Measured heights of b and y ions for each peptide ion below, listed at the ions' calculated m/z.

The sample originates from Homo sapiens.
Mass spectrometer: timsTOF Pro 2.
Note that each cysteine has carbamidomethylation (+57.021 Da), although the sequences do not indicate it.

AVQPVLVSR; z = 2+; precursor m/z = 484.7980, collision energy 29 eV
-----
670.42	1.00 <y6>
361.22	0.28 <y3>
798.48	0.17 <y7>
573.37	0.17 <y5>
474.30	0.14 <y4>
262.15	0.13 <y2>
299.17	0.09 <b3>
-----

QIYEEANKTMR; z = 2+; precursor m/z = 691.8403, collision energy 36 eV
-----
978.47	1.00 <y8>
405.21	0.95 <b3>
649.35	0.61 <y5>
734.34	0.61 <b6>
1141.53	0.61 <y9>
1254.61	0.54 <y10>
720.38	0.49 <y6>
306.16	0.44 <y2>
535.30	0.39 <y4>
242.15	0.21 <b2>
407.21	0.21 <y3>
849.42	0.16 <y7>
-----

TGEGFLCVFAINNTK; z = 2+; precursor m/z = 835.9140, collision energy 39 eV
-----
476.25	1.00 <y4>
807.44	0.82 <y7>
1066.54	0.77 <y9>
288.12	0.66 <b3>
589.33	0.64 <y5>
492.21	0.55 <b5>
660.37	0.50 <y6>
362.20	0.45 <y3>
906.50	0.39 <y8>
1195.58	0.39 <b11>
1179.62	0.35 <y10>
1082.50	0.32 <b10>
605.29	0.24 <b6>
345.14	0.23 <b4>
765.32	0.21 <b7>
864.39	0.20 <b8>
1383.71	0.19 <y12>
1011.46	0.09 <b9>
1326.69	0.09 <y11>
-----

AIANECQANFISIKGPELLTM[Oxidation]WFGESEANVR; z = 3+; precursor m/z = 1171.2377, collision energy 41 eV
-----
459.27	1.00 <y4>
1669.30	0.86 <b30(2+)>
804.38	0.66 <y7>
1327.67	0.64 <y23(2+)>
1035.54	0.63 <b19(2+)>
499.25	0.57 <b5>
1427.22	0.51 <y25(2+)>
1562.74	0.47 <b28(2+)>
588.31	0.43 <y5>
1270.65	0.43 <y22(2+)>
1664.29	0.42 <y29(2+)>
1432.69	0.37 <b13>
1326.15	0.36 <b23(2+)>
861.41	0.33 <y8>
1119.49	0.33 <b10>
1097.05	0.29 <y19(2+)>
675.34	0.28 <y6>
1040.51	0.26 <y18(2+)>
1507.23	0.16 <y26(2+)>
1668.81	0.16 <y14>
1442.64	0.14 <y12>
787.34	0.13 <b7>
1140.57	0.13 <y20(2+)>
1159.58	0.13 <b21(2+)>
-----

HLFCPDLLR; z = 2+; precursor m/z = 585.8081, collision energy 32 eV
-----
398.22	1.00 <b3>
773.40	0.54 <y6>
401.29	0.43 <y3>
613.37	0.40 <y5>
1033.55	0.33 <y8>
920.47	0.31 <y7>
-----

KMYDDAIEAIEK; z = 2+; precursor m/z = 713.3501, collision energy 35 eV
-----
1166.56	1.00 <y10>
538.23	0.89 <b4>
1150.54	0.86 <b10>
1037.46	0.59 <b9>
389.24	0.30 <y3>
653.26	0.27 <b5>
1003.49	0.25 <y9>
1297.60	0.25 <y11>
-----

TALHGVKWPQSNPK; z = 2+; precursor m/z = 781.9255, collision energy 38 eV
-----
1319.69	1.00 <b12>
445.24	0.83 <y4>
579.32	0.69 <b6>
244.17	0.67 <y2>
358.21	0.62 <y3>
423.24	0.58 <b4>
1140.62	0.58 <y10>
707.42	0.54 <b7>
856.43	0.46 <y7>
480.26	0.44 <b5>
670.35	0.40 <y6>
893.50	0.21 <b8>
984.53	0.21 <y8>
-----

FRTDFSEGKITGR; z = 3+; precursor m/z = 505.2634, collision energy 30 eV
-----
446.27	1.00 <y4>
760.43	0.57 <y7>
520.25	0.54 <b4>
333.19	0.53 <y3>
574.37	0.53 <y5>
883.39	0.52 <b7>
631.39	0.51 <y6>
334.16	0.44 <b5(2+)>
754.35	0.14 <b6>
940.42	0.13 <b8>
667.32	0.11 <b5>
-----

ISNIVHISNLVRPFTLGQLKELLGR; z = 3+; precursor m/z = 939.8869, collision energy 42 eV
-----
864.49	1.00 <b8>
389.23	0.75 <b7(2+)>
777.46	0.66 <b7>
315.17	0.57 <b3>
1146.17	0.57 <y20(2+)>
673.90	0.43 <b12(2+)>
664.38	0.32 <b6>
1195.71	0.32 <y21(2+)>
527.32	0.17 <b5>
920.56	0.17 <y16(2+)>
977.58	0.17 <y17(2+)>
995.57	0.17 <b18(2+)>
428.25	0.15 <b4>
-----